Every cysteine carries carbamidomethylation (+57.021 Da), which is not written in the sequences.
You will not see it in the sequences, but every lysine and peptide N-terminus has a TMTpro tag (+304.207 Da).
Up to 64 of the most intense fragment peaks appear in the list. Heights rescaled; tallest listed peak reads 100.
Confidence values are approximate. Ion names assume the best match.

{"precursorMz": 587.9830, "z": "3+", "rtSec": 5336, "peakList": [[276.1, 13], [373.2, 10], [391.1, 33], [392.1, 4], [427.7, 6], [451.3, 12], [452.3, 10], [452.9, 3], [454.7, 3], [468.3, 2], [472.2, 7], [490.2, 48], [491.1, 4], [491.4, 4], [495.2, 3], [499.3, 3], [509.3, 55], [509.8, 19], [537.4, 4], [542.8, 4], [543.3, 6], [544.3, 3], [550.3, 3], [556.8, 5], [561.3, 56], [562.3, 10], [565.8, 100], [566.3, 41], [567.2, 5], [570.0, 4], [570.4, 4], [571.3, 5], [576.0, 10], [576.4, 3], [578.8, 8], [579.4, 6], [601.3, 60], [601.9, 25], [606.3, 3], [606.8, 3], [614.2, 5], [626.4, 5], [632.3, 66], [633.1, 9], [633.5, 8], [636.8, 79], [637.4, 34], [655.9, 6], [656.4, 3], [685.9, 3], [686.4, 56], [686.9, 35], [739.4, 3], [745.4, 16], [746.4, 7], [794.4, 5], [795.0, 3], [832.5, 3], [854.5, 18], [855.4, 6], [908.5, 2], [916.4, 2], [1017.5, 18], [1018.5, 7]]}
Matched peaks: 276.1 -> y2; 391.1 -> y3; 490.2 -> y4; 561.3 -> y5; 632.3 -> y6; 745.4 -> y7; 908.5 -> y8; 454.7 -> y8^2; 468.3 -> b1; 626.4 -> b3; 739.4 -> b4; 854.5 -> b5; 1017.5 -> b6; 509.3 -> b6^2; 565.8 -> b7^2; 601.3 -> b8^2; 636.8 -> b9^2; 686.4 -> b10^2; 794.4 -> b12^2; 472.2 -> y4-18; 543.3 -> y5-18; 537.4 -> b2-18; 373.2 -> y7^2 or y3-18; 392.1 -> y3 M+1; 491.1 -> y4 M+1; 562.3 -> y5 M+1; 746.4 -> y7 M+1; 855.4 -> b5 M+1; 1018.5 -> b6 M+1
Leading candidate: YSALDYLAAVDTR, probability 0.99
Modified residues: only the fixed ones; Formula: C73[13C]7H125N17[15N]2O25; Theoretical neutral mass: 1760.9270 Da; Error: +0.1 ppm; Share of listed intensity explained: 70%; Cleavages seen: 11 of 12; Protein match: Amidase (KY5_2970, A0A291Q8V3); Residues whose order the peaks leave open: S2-A3

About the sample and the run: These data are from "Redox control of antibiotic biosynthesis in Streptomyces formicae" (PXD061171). Sampled organism(s): Streptomyces formicae. Experimental condition: material: whole-cell biomass; medium: SFM agar; time: 5 days growth. Peptides were produced with trypsin as the protease. Acquired on Orbitrap Eclipse with CID. Fragment tolerance: 0.5 m/z.